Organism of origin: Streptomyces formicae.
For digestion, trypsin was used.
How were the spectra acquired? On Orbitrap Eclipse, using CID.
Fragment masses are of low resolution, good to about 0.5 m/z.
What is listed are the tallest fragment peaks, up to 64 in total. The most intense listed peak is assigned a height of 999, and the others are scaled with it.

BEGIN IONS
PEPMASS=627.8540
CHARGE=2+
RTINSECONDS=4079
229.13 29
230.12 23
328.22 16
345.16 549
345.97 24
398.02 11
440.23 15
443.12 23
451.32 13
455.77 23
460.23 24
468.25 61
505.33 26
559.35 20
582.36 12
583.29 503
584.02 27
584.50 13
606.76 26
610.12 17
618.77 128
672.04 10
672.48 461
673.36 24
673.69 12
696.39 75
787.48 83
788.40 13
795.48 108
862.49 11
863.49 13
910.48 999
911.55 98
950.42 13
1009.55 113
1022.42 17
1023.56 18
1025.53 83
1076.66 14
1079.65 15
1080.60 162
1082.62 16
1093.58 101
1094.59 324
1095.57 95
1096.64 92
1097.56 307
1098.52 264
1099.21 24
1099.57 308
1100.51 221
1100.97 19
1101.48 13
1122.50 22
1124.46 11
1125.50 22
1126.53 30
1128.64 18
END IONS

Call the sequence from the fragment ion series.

Precursor m/z 627.8540 at 2+ works out to 1253.693 Da neutral mass.

y ladder, starting at 19.018 for water plus a proton, read from the C-terminus:
y ion 345.16: +326.14 = maybe Y + Y
y ion 460.23: +115.07 = D
y ion 672.48: +212.25 = a gap, perhaps D + P, or L/I + V
y ion 787.48: +115.00 = D
Step from the final y ion to the whole peptide (MH+): 467.22 = Y with the terminal +304.21

b ladder (N-terminus first), start = proton (1.007):
b1 468.25: +467.24 = Y with the terminal +304.21
b2 583.29: +115.04 = D
b3 696.39: +113.10 = L/I
b4 795.48: +99.09 = V
b5 910.48: +115.00 = D
b6 1009.55: +99.07 = V
b7 1080.60: +71.05 = A
From the last b ion to the whole peptide (MH+ - H2O): 156.09 = R

The peptide in the match is (tmtpro)-YDLVDVAR, at 1253.694 Da by calculation. Note that the steps do not separate L from I.

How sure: 99%
Fragment annotation: 229.13 y2-NH3; 345.16 y3; 460.23 y4; 468.25 b1; 583.29 b2; 618.77 parent-H2O^2; 672.48 y6; 673.36 y6 13C; 696.39 b3; 787.48 y7; 788.40 y7 13C; 795.48 b4; 910.48 b5; 911.55 b5 13C; 1009.55 b6; 1080.60 b7